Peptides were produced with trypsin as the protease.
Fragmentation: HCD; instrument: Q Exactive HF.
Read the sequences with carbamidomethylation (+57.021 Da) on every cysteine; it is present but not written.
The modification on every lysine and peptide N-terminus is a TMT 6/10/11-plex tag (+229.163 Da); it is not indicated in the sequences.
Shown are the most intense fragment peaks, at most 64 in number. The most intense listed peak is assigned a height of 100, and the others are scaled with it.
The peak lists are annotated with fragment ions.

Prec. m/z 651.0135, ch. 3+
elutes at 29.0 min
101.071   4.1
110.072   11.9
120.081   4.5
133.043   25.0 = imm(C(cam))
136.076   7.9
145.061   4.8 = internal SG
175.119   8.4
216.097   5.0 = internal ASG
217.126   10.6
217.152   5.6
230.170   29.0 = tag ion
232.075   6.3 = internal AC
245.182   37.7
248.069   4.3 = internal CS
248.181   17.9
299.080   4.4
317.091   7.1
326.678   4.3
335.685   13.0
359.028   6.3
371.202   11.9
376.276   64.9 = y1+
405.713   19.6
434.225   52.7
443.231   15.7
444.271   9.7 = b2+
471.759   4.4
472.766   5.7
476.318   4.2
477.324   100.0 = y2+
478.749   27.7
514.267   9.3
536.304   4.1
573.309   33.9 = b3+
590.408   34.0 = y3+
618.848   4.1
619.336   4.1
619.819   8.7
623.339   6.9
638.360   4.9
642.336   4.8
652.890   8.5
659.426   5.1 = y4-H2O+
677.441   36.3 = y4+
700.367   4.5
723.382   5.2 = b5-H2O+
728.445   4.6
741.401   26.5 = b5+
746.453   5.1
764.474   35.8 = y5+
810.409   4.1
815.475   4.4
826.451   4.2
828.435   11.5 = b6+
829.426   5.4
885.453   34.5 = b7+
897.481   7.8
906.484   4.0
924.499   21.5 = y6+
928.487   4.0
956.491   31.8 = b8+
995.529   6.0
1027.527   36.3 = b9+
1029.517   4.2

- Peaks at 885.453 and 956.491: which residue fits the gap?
  gap=71.038; residue=alanine (A); residue mass=71.037

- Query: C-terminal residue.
  K = lysine.

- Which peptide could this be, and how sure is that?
  * VDEPASGAACSSLTK	99%

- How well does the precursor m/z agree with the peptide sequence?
  Taking 651.0117 as the calculated m/z, the error equals +2.7 ppm.

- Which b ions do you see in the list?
  b2, b3, b5, b6, b7, b8 and b9.